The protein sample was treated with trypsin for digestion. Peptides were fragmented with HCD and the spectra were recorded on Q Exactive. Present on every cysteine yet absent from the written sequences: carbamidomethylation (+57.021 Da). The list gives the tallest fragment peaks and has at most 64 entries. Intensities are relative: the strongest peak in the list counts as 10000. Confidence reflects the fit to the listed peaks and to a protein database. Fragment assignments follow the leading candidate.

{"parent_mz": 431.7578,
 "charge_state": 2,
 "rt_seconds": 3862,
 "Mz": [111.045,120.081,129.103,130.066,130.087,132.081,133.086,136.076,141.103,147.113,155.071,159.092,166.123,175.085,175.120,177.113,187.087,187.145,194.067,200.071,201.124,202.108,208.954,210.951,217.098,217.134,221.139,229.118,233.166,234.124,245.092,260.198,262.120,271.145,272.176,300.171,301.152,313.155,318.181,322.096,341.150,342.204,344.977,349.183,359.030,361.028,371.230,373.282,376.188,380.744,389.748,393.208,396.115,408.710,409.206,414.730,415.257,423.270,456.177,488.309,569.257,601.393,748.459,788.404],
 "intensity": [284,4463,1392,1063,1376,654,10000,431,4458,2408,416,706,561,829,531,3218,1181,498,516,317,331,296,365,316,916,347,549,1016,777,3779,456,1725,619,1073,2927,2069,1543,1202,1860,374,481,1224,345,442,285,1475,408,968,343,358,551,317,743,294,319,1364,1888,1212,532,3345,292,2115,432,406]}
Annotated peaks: imm. F (120.081); y_1-H2O (129.103); y_1-NH3 (130.087); y_1 (147.113); a_2 (234.124); b_2-NH3 (245.092); y_2 (260.198); b_2 (262.120); int. IDI (342.204); y_3 (373.282); int. FID (376.188); y_4 (488.309); y_5 (601.393); y_6 (748.459)
Best candidate: NFIDILK
How sure: secure, 99%
PTMs: none | Chemical formula: C41H67N9O11 | Calculated monoisotopic mass: 861.4960 Da | Precursor mass error: +5.8 ppm | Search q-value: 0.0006 | Termini: one end was not made by the enzyme | Order not shown by the fragments: none